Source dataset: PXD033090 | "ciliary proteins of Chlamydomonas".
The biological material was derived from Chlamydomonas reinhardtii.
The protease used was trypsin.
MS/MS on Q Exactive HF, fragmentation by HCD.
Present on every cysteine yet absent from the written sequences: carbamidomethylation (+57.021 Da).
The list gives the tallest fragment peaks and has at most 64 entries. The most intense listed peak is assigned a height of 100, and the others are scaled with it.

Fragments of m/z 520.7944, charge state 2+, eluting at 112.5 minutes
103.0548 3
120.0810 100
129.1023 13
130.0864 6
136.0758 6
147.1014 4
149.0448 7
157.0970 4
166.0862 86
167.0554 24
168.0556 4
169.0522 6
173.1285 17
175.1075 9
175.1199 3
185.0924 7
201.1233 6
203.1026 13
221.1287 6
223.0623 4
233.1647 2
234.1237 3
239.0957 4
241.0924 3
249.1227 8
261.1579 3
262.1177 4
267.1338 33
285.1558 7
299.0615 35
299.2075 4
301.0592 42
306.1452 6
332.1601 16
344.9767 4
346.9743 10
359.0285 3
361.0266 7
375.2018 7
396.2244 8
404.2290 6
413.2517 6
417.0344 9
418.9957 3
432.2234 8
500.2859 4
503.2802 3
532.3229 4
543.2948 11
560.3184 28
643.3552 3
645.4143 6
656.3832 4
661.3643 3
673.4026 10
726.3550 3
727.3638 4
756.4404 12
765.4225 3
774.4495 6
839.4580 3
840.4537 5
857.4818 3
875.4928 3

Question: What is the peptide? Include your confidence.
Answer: KGLNFITTF
Chance of being right: 0.99

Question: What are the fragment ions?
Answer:
imm(F) 120.0810
y1 166.0862
int. TT-CO 175.1075
int. TT-H2O 185.0924
int. TT 203.1026
int. FI-CO 233.1647
int. NF-CO 234.1237
y2-H2O 249.1227
int. FI 261.1579
int. NF 262.1177
y2 267.1338
int. GLN 285.1558
b3 299.2075
int. LNF 375.2018
b4-NH3 396.2244
b4 413.2517
int. GLNF 432.2234
a5 532.3229
b5-NH3 543.2948
b5 560.3184
b6 673.4026
b7-H2O 756.4404
b7 774.4495
b8-H2O 857.4818
b8 875.4928

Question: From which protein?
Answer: Dynein gamma chain, flagellar outer arm (ODA2, Q39575), residues 4454 to 4462; number of other genes with the same peptide: 1.

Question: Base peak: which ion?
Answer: For m/z 120.0810, the assignment is imm(F): the immonium ion of phenylalanine.

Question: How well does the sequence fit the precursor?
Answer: The deviation from the calculated m/z of 520.7924 is +3.9 ppm.